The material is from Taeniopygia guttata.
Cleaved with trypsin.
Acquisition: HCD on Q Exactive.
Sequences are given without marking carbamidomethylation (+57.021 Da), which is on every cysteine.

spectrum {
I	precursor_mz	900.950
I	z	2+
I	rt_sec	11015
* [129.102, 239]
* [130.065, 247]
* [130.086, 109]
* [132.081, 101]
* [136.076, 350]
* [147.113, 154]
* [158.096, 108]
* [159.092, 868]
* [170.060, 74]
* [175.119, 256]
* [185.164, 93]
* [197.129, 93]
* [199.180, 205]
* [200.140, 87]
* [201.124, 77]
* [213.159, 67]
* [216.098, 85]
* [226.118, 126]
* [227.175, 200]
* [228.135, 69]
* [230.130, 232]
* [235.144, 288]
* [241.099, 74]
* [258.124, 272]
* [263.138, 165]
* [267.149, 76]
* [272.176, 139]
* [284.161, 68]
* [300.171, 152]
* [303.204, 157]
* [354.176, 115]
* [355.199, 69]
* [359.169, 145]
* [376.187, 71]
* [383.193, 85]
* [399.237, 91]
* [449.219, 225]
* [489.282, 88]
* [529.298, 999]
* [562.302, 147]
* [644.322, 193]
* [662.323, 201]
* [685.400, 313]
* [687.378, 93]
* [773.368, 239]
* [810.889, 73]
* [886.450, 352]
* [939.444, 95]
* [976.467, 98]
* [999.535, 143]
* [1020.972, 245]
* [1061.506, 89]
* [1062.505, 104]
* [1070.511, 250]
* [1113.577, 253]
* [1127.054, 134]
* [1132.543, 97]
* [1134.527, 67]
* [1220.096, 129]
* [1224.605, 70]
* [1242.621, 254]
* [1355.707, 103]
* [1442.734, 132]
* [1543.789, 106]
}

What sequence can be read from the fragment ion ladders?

The neutral mass of the precursor (m/z 900.950, 2+) is 1799.885 Da.

Starting from water plus a proton (19.018), the y series reads from the C-terminus:
y1 147.113: +128.095 = K
y? 303.204: +156.091 = a gap that may be R, or G + V (this step gives no order)
y? 529.298: +226.094 = a gap that may be E + P (this step gives no order)
y? 644.322: +115.024 = D
y? 773.368: +129.046 = E
y? 886.450: +113.082 = L/I
y? 999.535: +113.085 = L/I
y? 1113.577: +114.042 = N
y? 1242.621: +129.044 = E
y? 1355.707: +113.086 = L/I
y? 1442.734: +87.027 = S
y? 1543.789: +101.055 = T
Subtracting the last y ion from MH+: 257.10 = a gap that may be A + W, or E + Q (this step gives no order)

b ladder from the N-terminus, baseline proton = 1.007:
b2 258.124: +257.117 = a gap that may be A + W, or E + Q (this step gives no order)
b3 359.169: +101.045 = T

Partial sequence: (257.117 Da)TSLENLLED(226.094 Da)(156.091 Da)K. Mass does not tell L from I, so L stands for either.

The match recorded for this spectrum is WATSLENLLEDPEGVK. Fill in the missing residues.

257.117 = WA (calculated 257.116)
226.094 = PE (calculated 226.095)
156.091 = GV (calculated 156.090)
Its calculated mass is 1799.894 Da, and the precursor gives 1799.885.

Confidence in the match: 99%
Interpreted peaks: y1-H2O (129.102), y1-NH3 (130.086), y1 (147.113), imm W (159.092), internal LL-CO (199.180), internal NL-CO (200.140), internal SL (201.124), internal LL (227.175), internal NL (228.135), a2 (230.130), b2 (258.124), y3 (303.204), b3 (359.169), internal PEGV (383.193), y5 (529.298), y6 (644.322), y7 (773.368), y8 (886.450), y9 (999.535), y10 (1113.577), y11-H2O (1224.605), y11 (1242.621), y12 (1355.707), y13 (1442.734), y14 (1543.789)